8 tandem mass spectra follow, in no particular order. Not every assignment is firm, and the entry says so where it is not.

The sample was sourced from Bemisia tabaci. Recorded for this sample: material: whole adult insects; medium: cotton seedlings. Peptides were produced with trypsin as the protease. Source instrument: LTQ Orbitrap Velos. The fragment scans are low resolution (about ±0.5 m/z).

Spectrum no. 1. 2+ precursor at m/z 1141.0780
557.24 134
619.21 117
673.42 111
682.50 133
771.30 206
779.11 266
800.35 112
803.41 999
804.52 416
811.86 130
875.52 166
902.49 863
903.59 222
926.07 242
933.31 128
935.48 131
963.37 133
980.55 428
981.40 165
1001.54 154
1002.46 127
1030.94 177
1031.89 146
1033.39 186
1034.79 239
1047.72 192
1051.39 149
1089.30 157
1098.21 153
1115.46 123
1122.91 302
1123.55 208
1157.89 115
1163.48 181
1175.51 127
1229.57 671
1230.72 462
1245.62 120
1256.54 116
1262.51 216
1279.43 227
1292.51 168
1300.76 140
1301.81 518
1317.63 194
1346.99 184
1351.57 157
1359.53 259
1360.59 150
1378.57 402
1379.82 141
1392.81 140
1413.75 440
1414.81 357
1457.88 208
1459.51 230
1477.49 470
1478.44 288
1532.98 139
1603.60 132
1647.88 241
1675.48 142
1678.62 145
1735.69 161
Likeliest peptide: SGETEDTFIADLVVGLSTGQ[Deamidated]IK
Match confidence: possible
Runners-up: SGETEDTFIADLVVGLSTGQIK as its M+1 isotope [unlikely]
A deamidated peptide is hard to tell from a heavier isotope of the unmodified one.
Explained peaks, assuming the first:
* 1301.81 = y13
* 1230.72 = y12
* 980.55 = b9
* 804.52 = y8
* 1378.57 = b13
* 1414.81 = y14
* 1647.88 = b16
* 903.59 = y9
* 1033.39 = b10-H2O
* 981.40 = b9 isotope
* 1051.39 = b10
* 619.21 = b6

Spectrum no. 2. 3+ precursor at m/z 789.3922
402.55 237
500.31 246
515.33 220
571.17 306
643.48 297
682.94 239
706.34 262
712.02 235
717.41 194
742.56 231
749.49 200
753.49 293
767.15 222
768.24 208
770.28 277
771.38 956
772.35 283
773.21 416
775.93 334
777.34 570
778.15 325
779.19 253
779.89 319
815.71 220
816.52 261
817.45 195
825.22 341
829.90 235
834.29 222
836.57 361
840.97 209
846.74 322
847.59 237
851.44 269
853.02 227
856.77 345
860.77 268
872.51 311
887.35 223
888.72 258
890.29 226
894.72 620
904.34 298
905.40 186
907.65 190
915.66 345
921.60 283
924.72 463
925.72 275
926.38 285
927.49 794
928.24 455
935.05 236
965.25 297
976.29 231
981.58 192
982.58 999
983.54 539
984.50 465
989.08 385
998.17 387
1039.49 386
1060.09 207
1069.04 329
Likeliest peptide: EVAAFAQFGSDLDAATQQLLNR as its M+1 isotope
Match confidence: likely
Runners-up: EVAAFAQ[Deamidated]FGSDLDAATQQLLNR [unlikely]
Explained peaks, assuming the first:
* 982.58 = b19 2+
* 771.38 = y6
* 924.72 = y17 2+
* 998.17 = y18 2+
* 1039.49 = b20 2+
* 825.22 = y15 2+
* 1069.04 = y20 2+
* 872.51 = y7
* 904.34 = b9-NH3
* 643.48 = y5
* 753.49 = y6-H2O
* 772.35 = y6 isotope
* 921.60 = b9
* 500.31 = b5-H2O
* 712.02 = b14 2+
* 853.02 = b17-H2O 2+
* 515.33 = y4
* 717.41 = b7
* 905.40 = b9-NH3 isotope

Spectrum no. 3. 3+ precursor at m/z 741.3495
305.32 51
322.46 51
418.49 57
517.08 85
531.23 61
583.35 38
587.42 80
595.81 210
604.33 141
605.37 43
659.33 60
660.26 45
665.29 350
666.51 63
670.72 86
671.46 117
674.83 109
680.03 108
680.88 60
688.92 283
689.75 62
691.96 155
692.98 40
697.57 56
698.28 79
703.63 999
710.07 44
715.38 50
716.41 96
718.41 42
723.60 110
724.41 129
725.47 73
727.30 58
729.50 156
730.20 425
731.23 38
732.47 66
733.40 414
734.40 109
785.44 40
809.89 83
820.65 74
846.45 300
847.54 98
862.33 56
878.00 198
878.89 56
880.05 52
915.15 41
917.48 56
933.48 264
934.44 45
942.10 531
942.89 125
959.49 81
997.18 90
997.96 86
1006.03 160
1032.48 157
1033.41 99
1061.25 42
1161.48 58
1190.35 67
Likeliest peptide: NPQQDQEAQEWIESVLGTK, carrying a sodium ion in place of a proton (+21.982 Da) at an undetermined site
Match confidence: probable
Runners-up: none
Explained peaks:
* 942.10 = y16 2+
* 733.40 = y7
* 846.45 = y8
* 688.92 = b11 2+
* 595.81 = b10 2+
* 878.00 = y15 2+
* 1006.03 = y17 2+
* 1032.48 = y9
* 604.33 = y6
* 734.40 = y7 isotope
* 680.03 = b11-H2O 2+
* 1033.41 = y9 isotope
* 847.54 = y8 isotope
* 716.41 = y7-NH3
* 997.18 = y17-H2O 2+
* 517.08 = y9 2+
* 809.89 = b13 2+ or y14 2+
* 959.49 = b16 2+
* 1190.35 = b10
* 531.23 = b9 2+
* 1161.48 = y10
* 862.33 = b7
* 605.37 = y6 isotope

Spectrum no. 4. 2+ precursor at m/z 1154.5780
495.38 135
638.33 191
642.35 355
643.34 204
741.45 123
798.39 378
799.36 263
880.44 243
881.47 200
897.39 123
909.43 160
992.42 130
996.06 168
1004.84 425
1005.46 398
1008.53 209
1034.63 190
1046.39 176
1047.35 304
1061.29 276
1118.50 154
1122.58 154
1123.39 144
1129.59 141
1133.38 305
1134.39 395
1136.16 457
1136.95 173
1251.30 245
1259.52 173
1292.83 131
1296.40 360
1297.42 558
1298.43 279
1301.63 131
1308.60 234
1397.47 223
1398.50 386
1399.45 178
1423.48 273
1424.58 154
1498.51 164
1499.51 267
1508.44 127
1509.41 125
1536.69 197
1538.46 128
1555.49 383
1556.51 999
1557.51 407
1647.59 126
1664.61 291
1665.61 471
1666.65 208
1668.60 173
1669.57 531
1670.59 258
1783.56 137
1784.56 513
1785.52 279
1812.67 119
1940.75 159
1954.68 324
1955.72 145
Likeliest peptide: APAIGIDLGTTYSC[Methylthio]VGVFQYGK as its M+2 isotope
Match confidence: probable
Runners-up: APAIGIDLGTTYSC[Methylthio]VGVFQ[Deamidated]YGK as its M+1 isotope [unlikely]
A deamidated peptide is hard to tell from a heavier isotope of the unmodified one.
Explained peaks, assuming the first:
* 1555.49 = y14
* 798.39 = y7
* 1296.40 = y11
* 642.35 = y5
* 1133.38 = y10
* 1664.61 = b17
* 880.44 = y8-NH3
* 1397.47 = y12
* 638.33 = b7
* 1046.39 = y9
* 1668.60 = y15
* 1498.51 = y13
* 909.43 = b10
* 1783.56 = y16
* 495.38 = a6 or y4
* 992.42 = b11-H2O
* 1538.46 = y14-NH3
* 1508.44 = b15
* 1509.41 = b15 isotope
* 741.45 = y6
* 897.39 = y8

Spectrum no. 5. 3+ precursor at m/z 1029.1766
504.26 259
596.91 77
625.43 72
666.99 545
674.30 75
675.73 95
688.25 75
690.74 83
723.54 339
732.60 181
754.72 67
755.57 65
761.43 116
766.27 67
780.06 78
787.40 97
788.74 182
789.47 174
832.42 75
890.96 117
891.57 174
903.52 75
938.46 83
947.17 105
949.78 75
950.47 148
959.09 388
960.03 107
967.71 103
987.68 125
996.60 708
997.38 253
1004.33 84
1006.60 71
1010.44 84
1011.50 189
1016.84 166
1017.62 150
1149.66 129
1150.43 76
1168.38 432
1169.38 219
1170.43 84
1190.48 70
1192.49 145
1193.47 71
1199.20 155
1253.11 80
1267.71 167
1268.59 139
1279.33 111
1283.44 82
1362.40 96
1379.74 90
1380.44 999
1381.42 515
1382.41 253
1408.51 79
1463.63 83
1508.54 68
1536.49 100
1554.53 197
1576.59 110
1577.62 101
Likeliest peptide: ALNDHHVYLEGTLLKPNMVTAGQSC[Trioxidation]PTK
Match confidence: unlikely
Runners-up: none
Explained peaks:
* 788.74 = b14 2+
* 732.60 = b13 2+
* 891.57 = y24 3+
* 950.47 = b8
* 1192.49 = b10
* 1576.59 = b14
* 1577.62 = b14 isotope
* 787.40 = b7
* 675.73 = b12 2+
* 938.46 = y18-H2O 2+
* 1463.63 = b13
* 780.06 = b14-H2O 2+
* 596.91 = b10 2+
* 688.25 = b6
* 625.43 = b11 2+
* 1193.47 = b10 isotope
* 1190.48 = y22-H2O 2+

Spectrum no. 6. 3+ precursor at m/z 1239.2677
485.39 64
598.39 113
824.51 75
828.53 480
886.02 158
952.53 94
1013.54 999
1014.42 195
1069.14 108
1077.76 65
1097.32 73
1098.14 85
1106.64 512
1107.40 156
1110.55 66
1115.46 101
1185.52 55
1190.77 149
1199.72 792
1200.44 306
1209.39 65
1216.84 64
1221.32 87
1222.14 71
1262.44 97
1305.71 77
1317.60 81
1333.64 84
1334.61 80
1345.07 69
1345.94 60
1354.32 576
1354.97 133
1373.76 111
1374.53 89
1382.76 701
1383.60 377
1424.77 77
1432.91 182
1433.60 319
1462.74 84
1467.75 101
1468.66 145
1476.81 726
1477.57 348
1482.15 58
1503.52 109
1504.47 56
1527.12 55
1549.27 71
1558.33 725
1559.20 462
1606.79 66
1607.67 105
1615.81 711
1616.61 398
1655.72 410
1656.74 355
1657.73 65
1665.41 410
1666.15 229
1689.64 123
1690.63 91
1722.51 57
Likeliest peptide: SGQIVDYSTGPIVWGEPGTN[Deamidated]GQHAFYQLIHQGTR as its M+1 isotope
Match confidence: possible
Runners-up: none
Explained peaks:
* 1013.54 = y18 2+
* 1199.72 = y21 2+
* 1476.81 = y27 2+
* 1558.33 = y28 2+
* 1615.81 = y29 2+
* 1382.76 = y25 2+
* 1354.32 = y24 2+
* 1106.64 = y20 2+
* 828.53 = y14 2+
* 1655.72 = y14
* 1665.41 = y30 2+
* 1656.74 = y14 isotope
* 1433.60 = y26 2+
* 886.02 = y15 2+
* 1689.64 = b16
* 598.39 = y5
* 1503.52 = b14
* 1069.14 = y19-H2O 2+
* 1467.75 = y27-H2O 2+
* 1115.46 = y9
* 1262.44 = y10
* 952.53 = y8
* 1690.63 = b16 isotope
* 1333.64 = y11
* 1317.60 = b13
* 1334.61 = y11 isotope
* 1305.71 = y23 2+
* 824.51 = y7
* 1549.27 = y28-H2O 2+
* 1345.07 = y24-H2O 2+
* 1110.55 = y30 3+
* 1606.79 = y29-H2O 2+
* 485.39 = b5
* 1504.47 = b14 isotope

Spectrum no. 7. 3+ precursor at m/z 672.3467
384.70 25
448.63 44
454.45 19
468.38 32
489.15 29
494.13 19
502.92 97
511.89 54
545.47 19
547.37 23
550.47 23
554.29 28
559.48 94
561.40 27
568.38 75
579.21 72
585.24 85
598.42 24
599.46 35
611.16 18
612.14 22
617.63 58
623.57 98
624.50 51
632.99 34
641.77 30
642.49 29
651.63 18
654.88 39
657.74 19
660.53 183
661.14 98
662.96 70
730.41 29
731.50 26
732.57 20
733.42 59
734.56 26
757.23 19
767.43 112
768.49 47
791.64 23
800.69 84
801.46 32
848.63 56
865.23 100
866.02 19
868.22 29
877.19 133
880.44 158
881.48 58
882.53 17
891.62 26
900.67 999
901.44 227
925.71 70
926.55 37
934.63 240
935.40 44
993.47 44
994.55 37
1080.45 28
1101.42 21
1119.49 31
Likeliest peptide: FN[Deamidated]GGGHINHSIFWTVLSK
Match confidence: probable
Runners-up: none
Error: +6.0 ppm
Explained peaks:
* 934.63 = y17 2+
* 880.44 = y7
* 877.19 = y16 2+
* 623.57 = y17 3+
* 502.92 = b10-H2O 2+
* 559.48 = b11-H2O 2+
* 585.24 = y16 3+
* 568.38 = b11 2+
* 733.42 = y6
* 881.48 = y7 isotope
* 848.63 = y15 2+
* 511.89 = b10 2+
* 993.47 = y8
* 468.38 = b9 2+
* 641.77 = b12 2+
* 734.56 = y6 isotope
* 891.62 = b16 2+
* 547.37 = y5
* 791.64 = y13 2+

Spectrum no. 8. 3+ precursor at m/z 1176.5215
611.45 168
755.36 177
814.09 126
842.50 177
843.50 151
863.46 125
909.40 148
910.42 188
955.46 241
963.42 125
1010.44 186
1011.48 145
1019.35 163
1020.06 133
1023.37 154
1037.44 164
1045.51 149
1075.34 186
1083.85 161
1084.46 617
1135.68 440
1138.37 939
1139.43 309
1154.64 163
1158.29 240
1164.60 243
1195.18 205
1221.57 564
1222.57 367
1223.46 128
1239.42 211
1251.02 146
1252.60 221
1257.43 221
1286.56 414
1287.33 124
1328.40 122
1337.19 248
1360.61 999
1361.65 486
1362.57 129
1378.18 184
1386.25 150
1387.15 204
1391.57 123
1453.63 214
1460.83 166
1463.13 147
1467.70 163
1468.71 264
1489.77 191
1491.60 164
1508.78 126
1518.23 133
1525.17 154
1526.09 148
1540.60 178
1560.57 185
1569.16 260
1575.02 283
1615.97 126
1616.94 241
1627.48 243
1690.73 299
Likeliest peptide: FRC[Methylthio]PEALFQ[Deamidated]PSFLGMESC[Methylthio]GIHETVYNSIMK
Match confidence: likely
Runners-up: FRC[Methylthio]PEALFQPSFLGMESC[Methylthio]GIHETVYNSIMK as its M+1 isotope [unlikely]
A deamidated peptide is hard to tell from a heavier isotope of the unmodified one.
Explained peaks, assuming the first:
* 1084.46 = y9
* 1221.57 = y10
* 1690.73 = y29 2+
* 1468.71 = b25 2+
* 1569.16 = b27 2+
* 955.46 = y8
* 1195.18 = y21 2+
* 1387.15 = b24 2+
* 1489.77 = y26 2+
* 1010.44 = b8
* 1378.18 = b24-H2O 2+
* 1540.60 = y13
* 755.36 = y6
* 611.45 = y10 2+
* 1011.48 = b8 isotope
* 863.46 = b7
* 1391.57 = y12